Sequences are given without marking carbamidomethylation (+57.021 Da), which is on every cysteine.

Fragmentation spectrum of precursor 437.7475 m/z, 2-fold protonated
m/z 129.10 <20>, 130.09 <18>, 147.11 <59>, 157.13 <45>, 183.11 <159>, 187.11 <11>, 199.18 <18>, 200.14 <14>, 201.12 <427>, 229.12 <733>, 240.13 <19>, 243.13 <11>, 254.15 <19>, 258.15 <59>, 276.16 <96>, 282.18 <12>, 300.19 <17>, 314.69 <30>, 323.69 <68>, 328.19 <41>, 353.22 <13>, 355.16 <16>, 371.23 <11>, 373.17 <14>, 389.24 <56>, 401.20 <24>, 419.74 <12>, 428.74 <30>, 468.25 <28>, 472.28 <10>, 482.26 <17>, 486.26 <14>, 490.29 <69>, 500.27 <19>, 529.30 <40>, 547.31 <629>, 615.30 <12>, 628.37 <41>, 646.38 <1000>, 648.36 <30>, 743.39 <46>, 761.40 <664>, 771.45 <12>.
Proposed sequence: LDVGTIEK
Confidence in the match: 0.99
Modified residues: none
Formula: C38H67N9O14
Mass error: -0.3 ppm
Share of listed intensity explained: 91%
Bond coverage: 7 of 7
Measured neutral mass: 873.480 Da
Order taken from the database: none
Explained peaks:
mz,ion
646.38,y6+
229.12,b2+
761.40,y7+
547.31,y5+
201.12,a2+
276.16,y2+
490.29,y4+
323.69,y6++
147.11,y1+
258.15,y2-H2O+
389.24,y3+
743.39,y7-H2O+
628.37,y6-H2O+
328.19,b3+
529.30,y5-H2O+
314.69,y6-H2O++
428.74,precursor-H2O++
468.25,b5-H2O+
401.20,internal GTIE
129.10,y1-H2O+
130.09,y1-NH3+
300.19,a3+
486.26,b5+
373.17,internal DVGT
243.13,internal IE
371.23,y3-H2O+
472.28,y4-H2O+

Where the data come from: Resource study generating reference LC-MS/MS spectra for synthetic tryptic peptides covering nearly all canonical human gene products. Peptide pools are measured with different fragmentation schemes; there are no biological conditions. Fragment ions were generated by HCD. The sample consists of synthetic peptides.